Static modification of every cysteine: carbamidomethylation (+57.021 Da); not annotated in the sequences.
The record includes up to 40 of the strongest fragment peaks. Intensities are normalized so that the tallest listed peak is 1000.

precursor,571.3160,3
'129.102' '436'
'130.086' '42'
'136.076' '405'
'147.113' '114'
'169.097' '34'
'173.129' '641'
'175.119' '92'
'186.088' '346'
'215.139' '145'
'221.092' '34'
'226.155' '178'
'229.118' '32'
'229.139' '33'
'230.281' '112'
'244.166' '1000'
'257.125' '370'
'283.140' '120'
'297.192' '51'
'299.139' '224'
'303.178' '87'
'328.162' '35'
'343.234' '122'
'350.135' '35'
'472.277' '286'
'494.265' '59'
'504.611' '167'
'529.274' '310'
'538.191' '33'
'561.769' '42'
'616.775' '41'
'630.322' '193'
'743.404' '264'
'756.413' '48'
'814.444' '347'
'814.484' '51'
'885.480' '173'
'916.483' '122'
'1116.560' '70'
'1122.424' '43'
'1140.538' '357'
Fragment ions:
y1 +R	175.119
y8	916.483
y9++ +A	494.265
y10 +E	1116.560
y14++	756.413
y14+++	504.611
a2	173.129
Suggested sequence: SIPAKVEAPSAETQKR
Estimated confidence: high, 90%
Lower-ranked matches: nothing close
Modifications: none; Molecular formula: C73H126N22O25; Theoretical neutral mass: 1710.9264 Da; Mass error: -0.2 ppm; Share of listed intensity explained: 16%; Backbone bonds with an ion: 5 of 15; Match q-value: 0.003; Protein: Proliferation marker protein Ki-67 (Mki67, E9PVX6); Taxon: Mus musculus; Stretches of unproven order: S1-I2, P3-V6, P9-K15

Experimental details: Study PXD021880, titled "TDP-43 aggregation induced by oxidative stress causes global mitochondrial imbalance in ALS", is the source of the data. This sample is of Mus musculus origin. The digesting enzyme was trypsin. What were the spectra measured on? Q Exactive HF. Multiply charged fragments may be listed at their singly charged m/z, since the data were charge-deconvoluted.